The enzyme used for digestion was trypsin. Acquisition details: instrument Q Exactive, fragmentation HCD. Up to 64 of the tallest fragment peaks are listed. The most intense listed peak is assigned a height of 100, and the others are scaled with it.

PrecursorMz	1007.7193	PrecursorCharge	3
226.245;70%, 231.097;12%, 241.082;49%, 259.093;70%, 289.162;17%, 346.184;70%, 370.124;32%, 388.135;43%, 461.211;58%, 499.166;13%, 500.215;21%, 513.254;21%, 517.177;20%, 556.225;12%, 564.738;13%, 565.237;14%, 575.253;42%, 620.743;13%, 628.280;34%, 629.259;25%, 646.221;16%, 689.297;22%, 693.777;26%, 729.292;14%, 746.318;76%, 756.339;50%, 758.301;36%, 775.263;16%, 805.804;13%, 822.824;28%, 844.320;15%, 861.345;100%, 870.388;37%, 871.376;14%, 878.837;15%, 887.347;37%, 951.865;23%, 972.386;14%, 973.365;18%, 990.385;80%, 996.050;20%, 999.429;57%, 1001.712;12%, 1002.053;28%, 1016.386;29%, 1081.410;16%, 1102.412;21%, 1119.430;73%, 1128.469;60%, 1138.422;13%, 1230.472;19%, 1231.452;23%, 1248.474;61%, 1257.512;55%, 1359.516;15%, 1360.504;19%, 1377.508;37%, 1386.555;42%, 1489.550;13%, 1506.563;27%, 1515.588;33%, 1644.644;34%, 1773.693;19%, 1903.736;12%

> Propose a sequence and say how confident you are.
RQNNDQNEEEEEEEEEEDGNNN(deam)GNR
Confidence in the match: 98%

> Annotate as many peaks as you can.
  289.16 y2
  346.18 y3
  461.21 y4
  575.25 y5
  689.30 y6
  746.32 y7
  861.35 y8
  990.39 y9
  1119.43 y10
  1248.47 y11
  1377.51 y12
  1506.56 y13
  513.25 b4
  628.28 b5
  756.34 b6
  870.39 b7
  999.43 b8
  500.22 b8 2+
  1128.47 b9
  564.74 b9 2+
  1257.51 b10
  629.26 b10 2+
  1386.56 b11
  693.78 b11 2+
  1515.59 b12
  758.30 b12 2+
  1644.64 b13
  822.82 b13 2+
  1773.69 b14
  887.35 b14 2+
  951.87 b15 2+
  1016.39 b16 2+
  1138.42 b18 2+
  729.29 y7-NH3
  844.32 y8-NH3
  972.39 y9-H2O
  973.37 y9-NH3
  1102.41 y10-NH3
  1230.47 y11-H2O
  1231.45 y11-NH3
  1359.52 y12-H2O
  556.23 b9-NH3 2+
  620.74 b10-NH3 2+
  878.84 b14-NH3 2+
  1001.71 precursor-H2O 3+
  1002.05 precursor-NH3 3+
  231.10 internal-EE-CO
  241.08 internal-EE-H2O
  259.09 internal-EE
  370.12 internal-EEE-H2O
  388.14 internal-EEE
  517.18 internal-EEEE
  565.24 b9 2+ iso1

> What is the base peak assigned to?
The signal at m/z 861.345 corresponds to y8, namely the last 8 residues (DGNNNGNR), charge 1+.

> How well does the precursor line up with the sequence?
The expected m/z is 1007.7197, making the error -0.4 ppm.

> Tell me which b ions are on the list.
b4, b5, b6, b7, b8, b9, b10, b11, b12, b13, b14, b15, b16 and b18.